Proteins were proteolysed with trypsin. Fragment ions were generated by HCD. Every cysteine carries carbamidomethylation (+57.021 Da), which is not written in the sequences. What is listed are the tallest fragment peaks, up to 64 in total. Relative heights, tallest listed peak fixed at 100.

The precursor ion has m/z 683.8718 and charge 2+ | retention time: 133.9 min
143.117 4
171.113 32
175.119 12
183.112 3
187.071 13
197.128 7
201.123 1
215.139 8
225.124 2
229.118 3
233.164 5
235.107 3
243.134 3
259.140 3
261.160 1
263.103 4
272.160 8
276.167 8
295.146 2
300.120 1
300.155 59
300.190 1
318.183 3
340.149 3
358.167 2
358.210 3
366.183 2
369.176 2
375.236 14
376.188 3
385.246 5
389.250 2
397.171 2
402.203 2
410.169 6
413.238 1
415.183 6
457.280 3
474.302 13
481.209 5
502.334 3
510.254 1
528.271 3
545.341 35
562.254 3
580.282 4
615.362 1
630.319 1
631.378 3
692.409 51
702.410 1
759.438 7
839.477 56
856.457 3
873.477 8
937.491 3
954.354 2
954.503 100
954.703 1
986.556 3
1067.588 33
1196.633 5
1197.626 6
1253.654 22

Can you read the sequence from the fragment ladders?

Precursor: m/z 683.8718; charge: 2+; neutral mass: 1365.729 Da.

y series, C-terminal residue first, counted from water plus a proton (19.018):
y1 175.119: +156.101 = R
y2 276.167: +101.048 = T
y3 375.236: +99.069 = V
y4 474.302: +99.066 = V
y5 545.341: +71.039 = A
y6 692.409: +147.068 = F
y7 839.477: +147.068 = F
y8 954.503: +115.026 = D
y9 1067.588: +113.085 = L/I
y10 1196.633: +129.045 = E
y11 1253.654: +57.021 = G
Final y -> MH+: 113.08 = L/I

b-ion ladder, read starting at the N-terminus, from a single proton (1.007):
b2 171.113: +170.106 = possibly A + V, or G + L/I (order not shown)
b3 300.155: +129.042 = E
b4 413.238: +113.083 = L/I
b5 528.271: +115.033 = D

The matched sequence, LGEIDFFAVVTR, has a theoretical mass of 1365.729 Da. The masses do not tell L from I, so that choice is not read from the ladders.

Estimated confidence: almost certain
What each peak is:
  143.117 a2
  171.113 b2
  175.119 y1
  183.112 int. VT-18
  187.071 int. GE
  201.123 int. VT
  215.139 int. EI-28
  225.124 int. EI-18
  229.118 int. ID
  235.107 int. DF-28
  243.134 int. EI
  259.140 y2-17
  263.103 int. DF
  272.160 a3
  276.167 y2
  295.146 int. FF
  300.155 b3
  300.190 int. VVT
  318.183 int. FAV
  358.210 y3-17
  366.183 int. FFA
  375.236 y3
  376.188 int. IDF
  385.246 a4
  410.169 int. DFF
  413.238 b4
  415.183 int. GEID
  457.280 y4-17
  474.302 y4
  481.209 int. DFFA
  510.254 b5-18
  528.271 b5
  545.341 y5
  692.409 y6
  839.477 y7
  954.503 y8
  1067.588 y9
  1196.633 y10
  1253.654 y11